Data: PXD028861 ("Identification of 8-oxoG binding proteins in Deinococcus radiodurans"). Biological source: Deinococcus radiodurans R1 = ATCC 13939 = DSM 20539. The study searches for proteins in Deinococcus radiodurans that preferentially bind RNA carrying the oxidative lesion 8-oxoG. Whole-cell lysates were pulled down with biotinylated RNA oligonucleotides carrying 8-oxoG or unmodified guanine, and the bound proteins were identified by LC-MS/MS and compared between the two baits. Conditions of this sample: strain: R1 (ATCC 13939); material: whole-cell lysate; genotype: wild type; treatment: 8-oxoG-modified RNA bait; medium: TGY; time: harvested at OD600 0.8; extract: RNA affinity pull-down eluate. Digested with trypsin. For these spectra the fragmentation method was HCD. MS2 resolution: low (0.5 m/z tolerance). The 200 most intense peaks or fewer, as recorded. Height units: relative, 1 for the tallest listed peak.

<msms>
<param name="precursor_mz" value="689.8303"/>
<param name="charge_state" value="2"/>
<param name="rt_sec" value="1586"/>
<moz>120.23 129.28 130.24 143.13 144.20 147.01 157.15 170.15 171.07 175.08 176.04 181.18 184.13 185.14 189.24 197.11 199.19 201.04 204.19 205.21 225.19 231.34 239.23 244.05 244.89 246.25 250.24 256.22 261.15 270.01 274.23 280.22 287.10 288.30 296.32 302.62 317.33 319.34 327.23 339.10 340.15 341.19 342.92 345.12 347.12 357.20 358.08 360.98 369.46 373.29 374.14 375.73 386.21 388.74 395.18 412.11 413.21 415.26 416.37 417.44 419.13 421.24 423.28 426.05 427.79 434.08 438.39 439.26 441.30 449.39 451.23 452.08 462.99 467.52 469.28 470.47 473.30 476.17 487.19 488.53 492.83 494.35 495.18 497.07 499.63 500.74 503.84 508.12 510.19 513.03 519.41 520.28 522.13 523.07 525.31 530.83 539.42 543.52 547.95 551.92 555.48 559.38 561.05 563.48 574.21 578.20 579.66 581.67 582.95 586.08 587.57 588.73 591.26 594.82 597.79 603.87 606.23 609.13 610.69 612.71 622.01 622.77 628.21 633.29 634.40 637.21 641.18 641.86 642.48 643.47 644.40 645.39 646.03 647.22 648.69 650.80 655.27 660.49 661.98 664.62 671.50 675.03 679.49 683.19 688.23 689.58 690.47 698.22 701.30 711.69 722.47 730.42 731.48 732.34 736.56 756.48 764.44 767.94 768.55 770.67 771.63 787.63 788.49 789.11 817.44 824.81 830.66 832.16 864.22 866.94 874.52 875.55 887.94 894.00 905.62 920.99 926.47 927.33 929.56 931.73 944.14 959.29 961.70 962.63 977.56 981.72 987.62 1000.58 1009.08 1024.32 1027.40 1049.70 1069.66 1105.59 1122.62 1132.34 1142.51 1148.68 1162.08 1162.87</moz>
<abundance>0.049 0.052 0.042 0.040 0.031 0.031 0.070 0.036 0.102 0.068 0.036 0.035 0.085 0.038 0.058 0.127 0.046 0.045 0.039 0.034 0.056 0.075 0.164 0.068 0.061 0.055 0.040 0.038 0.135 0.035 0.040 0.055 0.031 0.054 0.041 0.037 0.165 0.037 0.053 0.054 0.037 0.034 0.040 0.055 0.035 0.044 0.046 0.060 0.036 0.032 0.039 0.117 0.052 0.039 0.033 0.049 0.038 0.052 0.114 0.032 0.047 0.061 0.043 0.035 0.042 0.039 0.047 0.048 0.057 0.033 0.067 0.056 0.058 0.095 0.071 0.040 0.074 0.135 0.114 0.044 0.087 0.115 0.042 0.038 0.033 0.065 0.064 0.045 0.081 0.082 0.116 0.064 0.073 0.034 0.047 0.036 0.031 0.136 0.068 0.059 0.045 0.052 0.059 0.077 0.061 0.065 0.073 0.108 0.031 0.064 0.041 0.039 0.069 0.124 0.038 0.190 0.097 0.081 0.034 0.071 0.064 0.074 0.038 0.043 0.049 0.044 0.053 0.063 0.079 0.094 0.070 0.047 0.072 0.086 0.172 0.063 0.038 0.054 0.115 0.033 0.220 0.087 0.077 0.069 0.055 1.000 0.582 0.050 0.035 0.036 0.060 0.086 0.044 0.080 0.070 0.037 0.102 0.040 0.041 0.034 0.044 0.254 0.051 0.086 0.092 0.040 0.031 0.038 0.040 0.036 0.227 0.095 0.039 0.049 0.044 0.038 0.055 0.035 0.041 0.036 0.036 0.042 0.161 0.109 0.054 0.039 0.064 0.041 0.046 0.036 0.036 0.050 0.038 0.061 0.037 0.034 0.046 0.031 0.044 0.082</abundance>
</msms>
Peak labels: y1 +R at 175.08, y3 +AA at 317.33, y4 +V at 416.37, y7 +GVA at 643.47, y8 +S at 730.42, y9 +G at 787.63, y10 +S at 874.52, y11 +S at 961.70, y13 +GS at 1105.59, y14 +G at 1162.87, b3 +DTG at 274.23, b2-H2O at 199.19, b3-H2O at 256.22, a2 at 189.24, b6-H2O or y5 at 487.19, y4 13C at 417.44, y8 13C at 731.48, y9 13C at 788.49, y10 13C at 875.55, y11 13C at 962.63
Best match: DTGGSSSGSGVAVAAR
Posterior probability: 99%
Alternative assignments: n/a
Modified residues: none; Theoretical neutral mass: 1377.6484 Da; Mass error: -1.7 ppm; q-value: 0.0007; Species: Deinococcus radiodurans; Residues the ladder does not order: D1-T2, G4-S5, G10-A12